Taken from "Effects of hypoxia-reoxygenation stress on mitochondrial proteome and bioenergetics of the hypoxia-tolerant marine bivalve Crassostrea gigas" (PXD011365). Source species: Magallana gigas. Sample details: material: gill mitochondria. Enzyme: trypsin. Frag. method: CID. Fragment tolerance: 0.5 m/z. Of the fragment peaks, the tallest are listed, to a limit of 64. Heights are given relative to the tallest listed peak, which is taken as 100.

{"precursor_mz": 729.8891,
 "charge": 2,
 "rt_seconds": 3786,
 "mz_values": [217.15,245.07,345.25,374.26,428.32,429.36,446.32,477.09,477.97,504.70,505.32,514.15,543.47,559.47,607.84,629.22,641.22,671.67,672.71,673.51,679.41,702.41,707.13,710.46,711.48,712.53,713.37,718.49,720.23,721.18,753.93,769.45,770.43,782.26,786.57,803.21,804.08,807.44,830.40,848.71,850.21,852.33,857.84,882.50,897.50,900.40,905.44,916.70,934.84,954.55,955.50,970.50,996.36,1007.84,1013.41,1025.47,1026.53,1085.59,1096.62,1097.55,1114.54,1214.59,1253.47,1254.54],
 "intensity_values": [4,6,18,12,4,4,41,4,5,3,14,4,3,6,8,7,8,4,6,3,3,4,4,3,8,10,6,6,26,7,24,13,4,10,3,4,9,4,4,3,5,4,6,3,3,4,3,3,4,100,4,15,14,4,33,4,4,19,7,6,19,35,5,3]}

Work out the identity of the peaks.
y3 +PTK	345.25
y4 +T	446.32
y5 +L	559.47
y7 +NL	786.57
y9 +PA	954.55
y9++	477.97
y10 +M	1085.59
y10++	543.47
y11 +E	1214.59
y11++	607.84
b2 +LM	245.07
b3 +E	374.26
b4 +M	505.32
b8	900.40
b9 +L	1013.41
b10 +T	1114.54
y4-H2O	428.32
b8-H2O	882.50
b9-NH3	996.36
b10-H2O	1096.62
a2	217.15
b7-H2O or y7-NH3	769.45
y9 isotope	955.50

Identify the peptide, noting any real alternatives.
LMEMPANLLTPTK (99%)

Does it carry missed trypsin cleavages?
Zero.

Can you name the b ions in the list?
b2, b3, b4, b8, b9 and b10.

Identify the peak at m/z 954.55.
What appears at m/z 954.55 is y9, namely the last 9 residues (PANLLTPTK), charge 1+.

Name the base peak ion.
The peak at m/z 954.55 is assigned to y9, which represents the last 9 residues (PANLLTPTK), charge 1+.